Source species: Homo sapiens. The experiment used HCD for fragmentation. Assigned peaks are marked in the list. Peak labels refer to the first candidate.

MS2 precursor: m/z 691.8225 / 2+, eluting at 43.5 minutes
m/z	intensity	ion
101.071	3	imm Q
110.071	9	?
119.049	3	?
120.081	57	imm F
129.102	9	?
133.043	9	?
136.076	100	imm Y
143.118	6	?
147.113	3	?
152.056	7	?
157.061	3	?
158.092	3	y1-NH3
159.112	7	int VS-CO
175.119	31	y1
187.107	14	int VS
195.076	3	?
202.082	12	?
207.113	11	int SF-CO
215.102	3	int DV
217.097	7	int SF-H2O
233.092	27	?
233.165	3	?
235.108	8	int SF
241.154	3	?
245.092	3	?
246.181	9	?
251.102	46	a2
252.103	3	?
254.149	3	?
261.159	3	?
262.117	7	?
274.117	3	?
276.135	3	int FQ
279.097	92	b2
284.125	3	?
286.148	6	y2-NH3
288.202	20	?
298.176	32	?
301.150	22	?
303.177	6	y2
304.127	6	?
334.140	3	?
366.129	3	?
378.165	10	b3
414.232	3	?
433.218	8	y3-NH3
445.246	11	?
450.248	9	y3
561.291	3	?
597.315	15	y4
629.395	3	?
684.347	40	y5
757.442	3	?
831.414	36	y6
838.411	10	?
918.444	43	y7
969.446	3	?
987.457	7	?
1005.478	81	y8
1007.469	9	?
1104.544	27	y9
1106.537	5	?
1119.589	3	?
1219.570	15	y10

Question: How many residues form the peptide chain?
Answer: Residues: 11.

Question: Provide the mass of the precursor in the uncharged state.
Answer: 1381.630 Da, the result of (m/z minus 1.00728) times 2.

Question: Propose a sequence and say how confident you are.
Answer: YDVSSFSFFQR (99%)

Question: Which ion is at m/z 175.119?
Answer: At m/z 175.119: y1, corresponding to the last residue (R), charge 1+.

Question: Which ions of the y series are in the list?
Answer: y1, y2, y3, y4, y5, y6, y7, y8, y9 and y10.

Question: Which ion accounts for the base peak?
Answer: Peak at m/z 136.076, assigned imm Y: the immonium ion of tyrosine.